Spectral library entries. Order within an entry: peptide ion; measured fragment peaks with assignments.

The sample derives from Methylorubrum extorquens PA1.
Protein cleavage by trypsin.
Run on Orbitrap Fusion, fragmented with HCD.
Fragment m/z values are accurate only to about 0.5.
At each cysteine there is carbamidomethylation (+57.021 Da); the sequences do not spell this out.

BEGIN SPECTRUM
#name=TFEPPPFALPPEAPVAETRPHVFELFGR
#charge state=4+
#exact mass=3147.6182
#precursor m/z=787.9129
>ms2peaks
> (120.3, 4) Imm-F
> (169.1, 4)
> (221.2, 10) a2
> (227.1, 3)
> (249.2, 7) b2
> (314.2, 3)
> (324.2, 6)
> (335.1, 4)
> (360.6, 3)
> (368.8, 3)
> (395.0, 4)
> (408.9, 4)
> (456.2, 3)
> (461.4, 3)
> (526.4, 3)
> (571.8, 3)
> (572.6, 3)
> (580.1, 3)
> (586.1, 34) y15+++
> (595.4, 5)
> (609.5, 7)
> (623.4, 19)
> (624.3, 3)
> (653.3, 3)
> (680.3, 4)
> (684.7, 10) y18+++
> (685.7, 4)
> (702.2, 5)
> (703.1, 4)
> (717.3, 100) y19+++
> (718.2, 6)
> (745.4, 3)
> (758.8, 5)
> (768.7, 3)
> (780.1, 24) y13++
> (781.1, 6)
> (829.9, 5)
> (878.2, 40) y15++
> (879.1, 14)
> (887.4, 11) b8
> (888.4, 6) b8 13C
> (892.2, 11) y24+++
> (892.8, 5)
> (914.0, 10) y16++
> (921.1, 3)
> (924.7, 11) y25+++
> (925.6, 6)
> (946.6, 3) b18++
> (969.3, 3)
> (978.6, 4)
> (1000.6, 5) b9
> (1001.7, 4) b9 13C
> (1007.0, 6)
> (1017.7, 4)
> (1026.8, 33) y18++
> (1027.7, 9)
> (1053.5, 3)
> (1066.6, 6)
> (1075.4, 41) y19++
> (1076.2, 8)
> (1101.6, 3) y9
> (1131.8, 3) y20++
> (1133.0, 3)
> (1289.7, 5)
END SPECTRUM
Confidence: 0.99

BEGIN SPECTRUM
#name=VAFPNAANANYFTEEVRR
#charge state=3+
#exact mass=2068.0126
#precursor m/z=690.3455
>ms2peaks
> (120.2, 27) Imm-F
> (143.1, 7) a2
> (147.2, 4)
> (171.1, 16) b2
> (175.1, 5) y1
> (212.2, 6)
> (273.1, 4)
> (354.3, 4)
> (359.2, 5)
> (384.2, 7)
> (455.9, 3)
> (458.9, 3)
> (512.1, 4)
> (518.8, 3)
> (547.0, 3)
> (550.5, 4)
> (556.1, 4)
> (565.5, 6)
> (566.7, 3)
> (585.0, 72) y15+++
> (585.8, 10)
> (608.4, 6)
> (633.8, 22) y16+++ or y10-H2O++
> (634.6, 3)
> (643.1, 4)
> (644.0, 6)
> (654.1, 6)
> (682.6, 6)
> (685.1, 5)
> (694.5, 3)
> (700.3, 30) y11++
> (735.7, 27) y12++
> (736.5, 3)
> (755.6, 4)
> (771.2, 27) y13++
> (772.7, 6)
> (785.4, 4) b8
> (811.8, 3)
> (819.4, 4)
> (822.2, 4)
> (825.9, 7)
> (828.4, 50) y14++
> (830.6, 4)
> (833.6, 6)
> (855.8, 4)
> (859.7, 4)
> (867.6, 3)
> (868.5, 7)
> (876.8, 100) y15++
> (877.4, 30)
> (878.5, 6)
> (894.6, 3)
> (898.7, 5)
> (920.9, 3)
> (927.0, 5)
> (942.1, 4)
> (950.4, 12) y16++
> (951.0, 6)
> (969.6, 6)
> (981.9, 3)
> (985.8, 8) y17++
> (1008.5, 3)
> (1019.1, 4)
> (1082.6, 3)
END SPECTRUM
Confidence: 0.99

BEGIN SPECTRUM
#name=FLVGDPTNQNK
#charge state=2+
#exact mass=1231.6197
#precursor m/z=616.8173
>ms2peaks
> (120.2, 39)
> (129.0, 23) y1-H2O
> (136.1, 8)
> (143.1, 17)
> (147.1, 12) y1
> (187.1, 11)
> (215.1, 8)
> (226.2, 25)
> (227.1, 10)
> (233.2, 100) a2
> (234.2, 9)
> (244.1, 8)
> (261.1, 71) y2 or b2
> (262.1, 17)
> (272.0, 20)
> (284.2, 10)
> (310.1, 7)
> (337.2, 8)
> (372.2, 7) y3-NH3
> (373.3, 14)
> (384.3, 8)
> (408.8, 13) y7++
> (411.9, 12)
> (442.9, 7)
> (450.1, 9)
> (450.9, 9)
> (455.4, 13)
> (464.3, 9)
> (483.6, 10)
> (486.3, 8)
> (497.5, 7)
> (542.2, 10)
> (560.1, 8)
> (567.4, 10)
> (574.7, 8)
> (589.7, 11)
> (596.7, 10)
> (598.6, 8)
> (602.1, 13)
> (604.8, 80)
> (605.5, 8)
> (611.3, 10) b6-H2O
> (614.2, 11)
> (674.4, 34)
> (675.4, 10)
> (684.4, 12)
> (687.7, 17)
> (701.3, 66) y6
> (702.5, 13) y6 13C
> (714.3, 8)
> (729.5, 23)
> (733.0, 22)
> (743.3, 8)
> (744.7, 13)
> (749.4, 15)
> (766.2, 13)
> (800.4, 15)
> (840.2, 11)
> (873.4, 22) y8
> (894.4, 8)
> (899.6, 14)
> (912.3, 8)
> (972.5, 25) b9 or y9
> (973.6, 15)
END SPECTRUM
Confidence: 0.99

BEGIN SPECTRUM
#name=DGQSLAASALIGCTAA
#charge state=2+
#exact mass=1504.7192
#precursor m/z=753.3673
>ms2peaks
> (120.2, 50)
> (143.4, 32)
> (161.1, 36) y2
> (173.2, 100) b2
> (186.1, 26)
> (210.1, 36)
> (234.2, 25)
> (244.2, 25) y3-H2O
> (262.2, 44) y3
> (283.0, 48)
> (300.9, 81)
> (311.1, 46)
> (319.2, 24)
> (328.2, 24)
> (333.3, 28)
> (343.2, 27)
> (355.0, 30)
> (370.1, 77)
> (372.2, 63)
> (385.2, 28)
> (388.2, 32) b4
> (397.3, 26)
> (414.2, 46)
> (440.1, 29)
> (461.1, 34)
> (475.9, 41)
> (479.4, 41)
> (482.3, 25)
> (483.2, 69)
> (484.3, 35)
> (501.4, 25) b5
> (509.4, 28)
> (514.4, 39)
> (515.3, 38)
> (526.7, 44)
> (530.2, 36)
> (541.4, 30)
> (573.1, 25)
> (592.3, 33) y6
> (621.6, 36)
> (625.4, 49)
> (643.3, 43) b7
> (645.5, 28)
> (665.3, 30)
> (667.7, 52)
> (675.4, 29)
> (681.2, 25)
> (694.4, 30)
> (697.1, 24)
> (712.4, 36) b8-H2O
> (727.6, 28)
> (742.5, 28)
> (756.5, 43)
> (765.4, 28)
> (766.8, 24)
> (783.3, 55) b9-H2O
> (784.6, 35)
> (794.1, 58)
> (801.4, 40) b9
> (896.4, 39) b10-H2O
> (908.5, 36)
> (914.5, 48) b10
> (1001.0, 28)
> (1027.5, 39) b11
END SPECTRUM
Confidence: 0.99